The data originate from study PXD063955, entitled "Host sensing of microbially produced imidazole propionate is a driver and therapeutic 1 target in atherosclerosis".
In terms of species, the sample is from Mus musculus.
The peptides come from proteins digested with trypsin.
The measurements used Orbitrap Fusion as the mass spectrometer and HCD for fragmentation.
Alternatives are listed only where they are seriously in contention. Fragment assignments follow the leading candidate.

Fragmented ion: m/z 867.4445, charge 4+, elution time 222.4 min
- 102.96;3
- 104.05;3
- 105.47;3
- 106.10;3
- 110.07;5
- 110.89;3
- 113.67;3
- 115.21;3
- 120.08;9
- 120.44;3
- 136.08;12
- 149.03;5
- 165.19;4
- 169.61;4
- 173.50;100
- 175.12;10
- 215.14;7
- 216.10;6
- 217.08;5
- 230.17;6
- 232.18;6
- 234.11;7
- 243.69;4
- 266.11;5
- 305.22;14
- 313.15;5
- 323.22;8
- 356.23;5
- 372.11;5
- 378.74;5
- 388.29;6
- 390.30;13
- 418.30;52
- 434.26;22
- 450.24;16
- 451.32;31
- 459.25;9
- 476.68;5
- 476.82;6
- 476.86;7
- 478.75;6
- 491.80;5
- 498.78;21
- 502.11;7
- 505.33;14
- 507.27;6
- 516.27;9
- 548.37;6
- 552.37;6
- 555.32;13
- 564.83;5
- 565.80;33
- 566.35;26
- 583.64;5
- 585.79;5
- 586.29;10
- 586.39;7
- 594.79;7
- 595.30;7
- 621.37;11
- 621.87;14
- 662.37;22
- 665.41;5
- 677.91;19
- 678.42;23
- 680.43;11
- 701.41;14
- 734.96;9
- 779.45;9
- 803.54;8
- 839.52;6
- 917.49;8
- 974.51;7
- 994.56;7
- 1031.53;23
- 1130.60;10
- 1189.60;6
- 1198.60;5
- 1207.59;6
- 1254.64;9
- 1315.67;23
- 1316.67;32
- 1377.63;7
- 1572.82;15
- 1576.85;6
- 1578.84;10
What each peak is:
immonium M	104.05
cleaved tag	305.22
PSQ internal	313.15
a1	390.30
b1	418.30
y1	451.32
y2	566.35
b3	586.39
y3	665.41
b4	701.41
y4	779.45
b6	917.49
y6	994.56
b7	1031.53
b8	1130.60
y8	1254.64
Peptide: [+304.2071]-LPADSENVLVTPSQDDQVEMSQNVDK[+304.2071] (90%)
Modifications: a TMTpro tag on the N-terminus and a TMTpro tag on K26; Precursor error: +1.7 ppm; Matched intensity: 25%; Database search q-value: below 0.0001; Measured neutral mass: 3465.749 Da; Residues whose order the peaks leave open: P2-A3, S5-E6, L9-V18, E19-M20, S21-Q22